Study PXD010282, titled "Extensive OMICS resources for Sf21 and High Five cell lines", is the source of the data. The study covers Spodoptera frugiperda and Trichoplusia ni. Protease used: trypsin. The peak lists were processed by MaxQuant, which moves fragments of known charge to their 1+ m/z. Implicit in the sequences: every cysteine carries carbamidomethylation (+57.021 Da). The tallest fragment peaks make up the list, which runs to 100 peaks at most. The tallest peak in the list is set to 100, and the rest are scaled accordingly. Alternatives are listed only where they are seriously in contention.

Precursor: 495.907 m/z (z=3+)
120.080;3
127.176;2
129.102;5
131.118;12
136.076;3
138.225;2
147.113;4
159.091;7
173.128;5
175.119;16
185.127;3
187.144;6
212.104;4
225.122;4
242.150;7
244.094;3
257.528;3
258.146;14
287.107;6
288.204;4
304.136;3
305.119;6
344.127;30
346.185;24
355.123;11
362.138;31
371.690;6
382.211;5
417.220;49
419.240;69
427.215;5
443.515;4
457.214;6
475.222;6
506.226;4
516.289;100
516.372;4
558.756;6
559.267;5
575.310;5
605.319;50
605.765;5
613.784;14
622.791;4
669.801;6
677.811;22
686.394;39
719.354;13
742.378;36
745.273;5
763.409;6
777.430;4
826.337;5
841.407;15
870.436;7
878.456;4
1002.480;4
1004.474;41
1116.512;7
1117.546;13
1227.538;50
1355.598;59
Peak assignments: y(1) (175.119), y(3) (419.240), y(4) (605.319), y(5) (742.378), y(5)²⁺ (371.690), y(6) (870.436), y(8) (1116.512), y(8)²⁺ (558.756), y(9)²⁺ (622.791), b(2) (242.150), y(9)-NH3 (1227.538), y(9)-H2O²⁺ (613.784), y(10)-NH3 (1355.598), y(10)-H2O²⁺ (677.811), b(2)-NH3 (225.122), int QD (244.094), imm F (120.080), imm W (159.091)
Matches:
1. IQQDMQHWPFR | near certain, 99%
Modifications: none
Calculated monoisotopic mass: 1484.6983 Da
Backbone bonds with an ion: 7 of 10
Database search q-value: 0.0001
Order not shown by the fragments: I1-Q2, D4-M5, P9-F10